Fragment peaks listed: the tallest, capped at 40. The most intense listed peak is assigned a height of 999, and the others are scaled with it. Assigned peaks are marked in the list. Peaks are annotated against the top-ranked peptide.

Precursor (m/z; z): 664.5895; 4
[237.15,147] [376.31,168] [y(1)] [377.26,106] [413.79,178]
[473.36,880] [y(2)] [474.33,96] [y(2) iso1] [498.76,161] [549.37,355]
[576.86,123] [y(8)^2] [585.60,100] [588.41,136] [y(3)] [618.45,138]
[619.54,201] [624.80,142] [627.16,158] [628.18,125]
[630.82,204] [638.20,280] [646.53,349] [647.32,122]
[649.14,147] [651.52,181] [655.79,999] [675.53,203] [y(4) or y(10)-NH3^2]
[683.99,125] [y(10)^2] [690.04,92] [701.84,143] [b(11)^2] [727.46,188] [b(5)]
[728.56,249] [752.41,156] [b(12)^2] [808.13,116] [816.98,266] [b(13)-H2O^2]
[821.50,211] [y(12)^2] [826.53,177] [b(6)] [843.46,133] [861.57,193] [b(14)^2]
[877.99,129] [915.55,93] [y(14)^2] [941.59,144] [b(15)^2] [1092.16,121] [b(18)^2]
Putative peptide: (+229.16)-TPAEVVSTC(+57.02)DITFAC(+57.02)VSDPK(+229.16)
Confidence: 99%
Modified residues: a TMT 6/10/11-plex tag on the N-terminus, carbamidomethylation on C9, carbamidomethylation on C15 and a TMT 6/10/11-plex tag on K20 | Calculated monoisotopic mass: 2654.3337 Da | Precursor mass error: -1.8 ppm | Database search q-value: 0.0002 | Source protein: Cytokine-like nuclear factor N-PAC (GLYR1, Q49A26) | Location: 316-335 | Species: Homo sapiens | Residues whose order the peaks leave open: T1-V5, S7-T8, C9-D10, F13-A14, V16-S17

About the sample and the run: The sample analysed here came from Homo sapiens. Sample conditions: fraction: 2. The protein sample was treated with trypsin for digestion. MS instrument: Orbitrap Fusion Lumos | fragmentation: CID. Expect fragment mass errors of up to 0.5 m/z.